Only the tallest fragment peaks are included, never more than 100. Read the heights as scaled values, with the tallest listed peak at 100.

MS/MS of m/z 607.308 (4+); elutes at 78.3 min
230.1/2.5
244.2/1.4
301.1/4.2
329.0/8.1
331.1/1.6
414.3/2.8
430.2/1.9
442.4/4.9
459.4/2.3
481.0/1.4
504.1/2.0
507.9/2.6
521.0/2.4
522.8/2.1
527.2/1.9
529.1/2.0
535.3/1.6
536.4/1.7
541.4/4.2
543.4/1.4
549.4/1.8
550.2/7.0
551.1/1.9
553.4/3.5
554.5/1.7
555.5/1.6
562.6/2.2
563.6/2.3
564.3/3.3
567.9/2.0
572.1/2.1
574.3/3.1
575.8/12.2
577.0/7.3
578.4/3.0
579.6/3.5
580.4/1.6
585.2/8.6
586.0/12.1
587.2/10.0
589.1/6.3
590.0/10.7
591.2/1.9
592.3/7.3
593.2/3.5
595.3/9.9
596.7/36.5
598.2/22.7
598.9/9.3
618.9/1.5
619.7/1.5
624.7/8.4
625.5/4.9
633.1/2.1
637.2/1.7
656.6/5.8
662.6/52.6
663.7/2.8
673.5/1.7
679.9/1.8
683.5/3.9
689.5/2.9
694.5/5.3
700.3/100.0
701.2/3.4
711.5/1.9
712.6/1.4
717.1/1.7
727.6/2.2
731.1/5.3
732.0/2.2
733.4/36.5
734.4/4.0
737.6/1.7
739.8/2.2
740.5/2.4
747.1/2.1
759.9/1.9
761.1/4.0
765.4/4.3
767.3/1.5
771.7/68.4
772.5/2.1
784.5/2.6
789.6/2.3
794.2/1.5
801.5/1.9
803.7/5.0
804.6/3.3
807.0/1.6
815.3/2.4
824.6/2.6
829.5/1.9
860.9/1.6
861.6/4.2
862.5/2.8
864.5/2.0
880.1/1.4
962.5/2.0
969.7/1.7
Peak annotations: 459.4 -> y4, 689.5 -> y6 +TE, 624.7 -> y17+++, 662.6 -> y18+++ +L, 700.3 -> y19+++ +I, 733.4 -> y20+++ +V, 771.7 -> y21+++ +D, 230.1 -> b2 +[Carbamyl]-AD, 329.0 -> b3 +V, 598.9 -> b11-H2O++, 598.2 -> y11-H2O++ or y11-NH3++
Leading candidate: [Carbamyl]-ADVILLTHGHNDHVGDTEQIAK 75%; something unlisted 25%
Measured neutral mass: 2425.203 Da

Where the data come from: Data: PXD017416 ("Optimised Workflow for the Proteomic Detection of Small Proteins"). The sample derives from Bacillus subtilis subsp. subtilis str. 168. It compares small protein enrichment on small-pore solid phase material, alternative proteases to trypsin (Lys-C, Arg-C, chymotrypsin) and a proteogenomic search database, and applies the protocol to cells grown under 14 conditions. Sample details: strain: 168 trp+; material: cells; extract: Lys-C digest; method: LTQ Orbitrap Elite, CID. Digestion: trypsin. Tandem mass spectra were obtained by CID. Fragment m/z values are accurate only to about 0.5.